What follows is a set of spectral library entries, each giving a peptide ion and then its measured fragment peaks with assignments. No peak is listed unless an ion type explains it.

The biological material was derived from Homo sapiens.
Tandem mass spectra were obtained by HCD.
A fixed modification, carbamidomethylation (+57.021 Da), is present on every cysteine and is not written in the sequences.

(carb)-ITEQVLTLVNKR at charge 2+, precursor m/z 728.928
101.0710 5 immonium Q
102.0556 7 immonium E
112.0874 6 immonium R-NH3
129.1024 82 a1
157.0966 41 b1
175.1191 50 y1
197.1272 6 int. LT-H2O
200.1400 8 int. QV-CO
203.1036 6 int. TE-CO
213.0884 5 int. TE-H2O
215.1387 8 int. LT
228.1341 11 int. QV
230.1502 5 a2
231.0970 18 int. TE
240.0979 7 int. EQ-H2O
240.1342 25 b2-H2O
258.1080 7 int. EQ
258.1447 30 b2
303.2143 7 y2
359.1535 51 int. TEQ
369.1745 21 b3-H2O
387.1871 11 b3
417.2563 6 y3
515.2439 9 b4
516.3234 19 y4
614.3066 5 b5
629.4070 27 y5
843.5369 100 y7
942.6024 45 y8
1053.6327 8 y9-NH3
1070.6538 28 y9
1199.6945 6 y10
How sure: almost certain

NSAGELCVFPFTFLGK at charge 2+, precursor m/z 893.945
120.0809 13 immonium F
129.0655 4 int. AG
129.1016 4 y1-H2O
174.0869 7 a2
184.0705 6 b2-H2O
185.0545 5 b2-NH3
187.0701 15 int. GE
202.0815 64 b2
204.1333 23 y2
245.1241 6 a3
255.1076 16 b3-H2O
256.0924 8 b3-NH3
258.1073 19 int. AGE
273.1187 28 b3
300.1539 7 int. GEL
313.1107 6 b4-NH3
317.2161 16 y3
328.1647 7 int. PFT-H2O
330.1399 16 b4
345.1366 6 int. SAGE
346.1743 5 int. PFT
373.1901 6 int. LCV
407.1699 4 int. CVF
442.1566 17 b5-NH3
459.1801 22 b5
464.2845 16 y4
493.2449 9 int. FPFT
565.3306 19 y5
606.3259 17 int. PFTFL
809.4536 100 y7
956.5177 54 y8
1055.5847 25 y9
1215.6193 41 y10
1328.6920 21 y11
1514.7758 9 y13
How sure: almost certain